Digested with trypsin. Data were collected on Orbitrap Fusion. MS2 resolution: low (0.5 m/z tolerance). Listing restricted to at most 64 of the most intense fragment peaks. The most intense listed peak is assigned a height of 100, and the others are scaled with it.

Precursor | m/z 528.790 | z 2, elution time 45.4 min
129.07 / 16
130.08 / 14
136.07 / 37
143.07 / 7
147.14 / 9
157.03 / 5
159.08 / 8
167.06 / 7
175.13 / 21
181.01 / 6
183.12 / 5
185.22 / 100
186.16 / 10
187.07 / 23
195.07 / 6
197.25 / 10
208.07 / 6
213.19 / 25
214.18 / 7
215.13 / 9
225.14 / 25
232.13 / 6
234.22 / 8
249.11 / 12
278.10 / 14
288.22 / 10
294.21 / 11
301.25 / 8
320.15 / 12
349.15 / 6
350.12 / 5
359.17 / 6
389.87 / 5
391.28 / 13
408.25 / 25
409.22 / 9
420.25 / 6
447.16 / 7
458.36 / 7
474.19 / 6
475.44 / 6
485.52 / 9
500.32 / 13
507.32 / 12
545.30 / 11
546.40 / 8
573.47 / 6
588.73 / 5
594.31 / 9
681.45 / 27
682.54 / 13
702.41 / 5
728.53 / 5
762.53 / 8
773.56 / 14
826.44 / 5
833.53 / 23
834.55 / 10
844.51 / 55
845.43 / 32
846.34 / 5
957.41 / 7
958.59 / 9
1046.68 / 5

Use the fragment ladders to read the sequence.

Precursor (2+) at m/z 528.790: neutral mass 1055.565 Da.

y series, read from the C-terminus, starting from water plus a proton (19.018):
y1 147.14: +128.12 = K/Q
y2 294.21: +147.07 = F
y3 408.25: +114.04 = N
y4 507.32: +99.07 = V
y5 594.31: +86.99 = S
y6 681.45: +87.14 = S
y7 844.51: +163.06 = Y
y8 957.41: +112.90 = L/I
Between the last y ion and the whole peptide (MH+): 99.16 = V

Match: VLYSSVNFK, calculated mass 1055.565 Da. The mass differences alone cannot distinguish L from I or K from Q.

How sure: high
Interpreted peaks: 185.22 [a2]; 844.51 [y7]; 136.07 [imm(Y)]; 845.43 [y7 isotope]; 681.45 [y6]; 213.19 [b2]; 408.25 [y3]; 129.07 [y1-H2O]; 682.54 [y6 isotope]; 391.28 [y3-NH3]; 507.32 [y4]; 294.21 [y2]; 147.14 [y1]; 409.22 [y3 isotope]; 594.31 [y5]; 957.41 [y8]; 195.07 [b2-H2O]; 826.44 [y7-H2O]